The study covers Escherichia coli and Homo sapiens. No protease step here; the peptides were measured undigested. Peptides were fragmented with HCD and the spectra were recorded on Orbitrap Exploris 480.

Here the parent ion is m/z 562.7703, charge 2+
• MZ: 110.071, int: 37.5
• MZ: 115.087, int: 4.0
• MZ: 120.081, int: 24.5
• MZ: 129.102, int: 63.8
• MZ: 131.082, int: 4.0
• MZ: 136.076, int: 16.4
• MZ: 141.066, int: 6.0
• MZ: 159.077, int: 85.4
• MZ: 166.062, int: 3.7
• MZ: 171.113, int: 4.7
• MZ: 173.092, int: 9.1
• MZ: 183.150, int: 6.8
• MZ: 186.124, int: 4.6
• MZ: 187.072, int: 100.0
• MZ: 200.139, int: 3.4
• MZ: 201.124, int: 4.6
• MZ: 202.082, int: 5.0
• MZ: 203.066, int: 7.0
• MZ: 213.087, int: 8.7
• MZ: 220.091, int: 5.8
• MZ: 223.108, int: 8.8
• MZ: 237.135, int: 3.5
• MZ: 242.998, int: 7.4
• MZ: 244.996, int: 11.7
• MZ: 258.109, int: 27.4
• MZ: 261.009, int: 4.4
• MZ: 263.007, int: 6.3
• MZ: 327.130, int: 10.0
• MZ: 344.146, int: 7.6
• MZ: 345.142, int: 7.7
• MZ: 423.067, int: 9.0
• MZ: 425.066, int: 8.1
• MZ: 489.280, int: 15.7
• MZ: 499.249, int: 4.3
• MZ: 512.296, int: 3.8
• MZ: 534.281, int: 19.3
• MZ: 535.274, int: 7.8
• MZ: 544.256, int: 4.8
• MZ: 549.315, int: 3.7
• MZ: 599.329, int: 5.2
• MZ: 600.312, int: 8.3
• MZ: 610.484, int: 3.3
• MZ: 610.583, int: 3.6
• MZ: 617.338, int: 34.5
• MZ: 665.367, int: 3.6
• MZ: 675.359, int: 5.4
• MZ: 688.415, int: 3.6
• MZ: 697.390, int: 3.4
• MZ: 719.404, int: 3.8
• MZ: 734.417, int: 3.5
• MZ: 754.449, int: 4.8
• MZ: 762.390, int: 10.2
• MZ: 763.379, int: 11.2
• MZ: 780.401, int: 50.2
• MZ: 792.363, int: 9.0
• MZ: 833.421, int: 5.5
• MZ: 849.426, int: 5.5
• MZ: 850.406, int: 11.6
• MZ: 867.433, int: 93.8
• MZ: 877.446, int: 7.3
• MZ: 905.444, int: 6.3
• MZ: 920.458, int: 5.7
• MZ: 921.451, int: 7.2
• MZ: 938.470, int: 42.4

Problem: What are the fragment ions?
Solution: y2 = 220.091; y4 = 489.280; y5 = 617.338; y6 = 780.401; y7 = 867.433; y8 = 938.470; b2 = 187.072; b3 = 258.109; b4 = 345.142; b7 = 792.363; b8 = 905.444; y2-H2O = 202.082; y2-NH3 = 203.066; y5-H2O = 599.329; y5-NH3 = 600.312; y6-H2O = 762.390; y6-NH3 = 763.379; y7-H2O = 849.426; y7-NH3 = 850.406; y8-H2O = 920.458; y8-NH3 = 921.451; b4-H2O = 327.130; a2 = 159.077; int. QRLN = 512.296; immonium Y = 136.076

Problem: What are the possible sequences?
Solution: DAASYQRLNS - 99%

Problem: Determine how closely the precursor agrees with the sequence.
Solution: The calculated m/z equals 562.7702; accordingly, the error equals +0.2 ppm.

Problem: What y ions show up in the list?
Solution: y2, y4, y5, y6, y7 and y8.